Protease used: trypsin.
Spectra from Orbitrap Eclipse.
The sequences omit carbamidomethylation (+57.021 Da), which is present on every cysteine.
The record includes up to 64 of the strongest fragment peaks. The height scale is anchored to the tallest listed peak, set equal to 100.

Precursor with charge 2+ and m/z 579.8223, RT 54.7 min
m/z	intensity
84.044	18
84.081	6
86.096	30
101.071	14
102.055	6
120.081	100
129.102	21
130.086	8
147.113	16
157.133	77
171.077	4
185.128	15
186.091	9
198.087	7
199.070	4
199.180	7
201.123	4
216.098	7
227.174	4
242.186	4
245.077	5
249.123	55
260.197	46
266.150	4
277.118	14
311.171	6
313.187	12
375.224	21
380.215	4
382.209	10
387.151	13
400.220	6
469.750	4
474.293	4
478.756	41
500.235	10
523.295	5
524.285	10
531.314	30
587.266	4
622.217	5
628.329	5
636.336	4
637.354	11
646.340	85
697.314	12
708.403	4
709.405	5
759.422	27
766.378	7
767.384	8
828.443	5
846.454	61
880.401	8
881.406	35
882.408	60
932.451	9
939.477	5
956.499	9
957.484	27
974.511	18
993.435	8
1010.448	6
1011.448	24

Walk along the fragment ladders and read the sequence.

The neutral mass is 1157.630 Da for the 2+ precursor at m/z 579.8223.

y series, C-terminal residue first, counted from water plus a proton (19.018):
y1 147.113: +128.095 = K
y2 260.197: +113.084 = L/I
y3 375.224: +115.027 = D
y4 474.293: +99.069 = V
y5 531.314: +57.021 = G
y6 646.340: +115.026 = D
y7 759.422: +113.082 = L/I
y8 846.454: +87.032 = S
y9 974.511: +128.057 = Q
From the end of the y ladder to the whole peptide (MH+): 184.13 = a gap that could be A + L/I

The b series goes from the N-terminus, and its starting value is a proton (1.007):
b2 185.128: +184.121 = a gap that could be A + L/I
b3 313.187: +128.059 = Q
b4 400.220: +87.033 = S
b6 628.329: +228.109 = a gap that could be D + L/I, or E + V, or M + P

These singly charged ions give only part of the sequence: <gap 184.121>QSLDGVDLK. L = Leu or Ile.

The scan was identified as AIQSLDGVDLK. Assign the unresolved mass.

AI accounts for the 184.121 gap (calc. 184.121).
Its calculated mass is 1157.629 Da, and the precursor gives 1157.630.

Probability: 99%
Ions assigned: 646.34 y6, 157.13 a2, 846.45 y8, 260.20 y2, 478.76 y9-H2O(2+), 86.10 Imm-L/I, 531.31 y5, 957.48 y9-NH3, 759.42 y7, 375.22 y3, 129.10 y1-H2O, 974.51 y9, 84.04 Imm-Q-NH3, 147.11 y1, 185.13 b2, 101.07 Imm-Q, 387.15 internal-DGVD, 313.19 b3, 382.21 b4-H2O, 956.50 y9-H2O, 130.09 y1-NH3, 198.09 internal-QS-H2O, 216.10 internal-QS, 400.22 b4, 84.08 Imm-K-NH3, 828.44 y8-H2O, 628.33 b6, 380.22 y7(2+), 474.29 y4, 242.19 y2-H2O, 201.12 internal-SL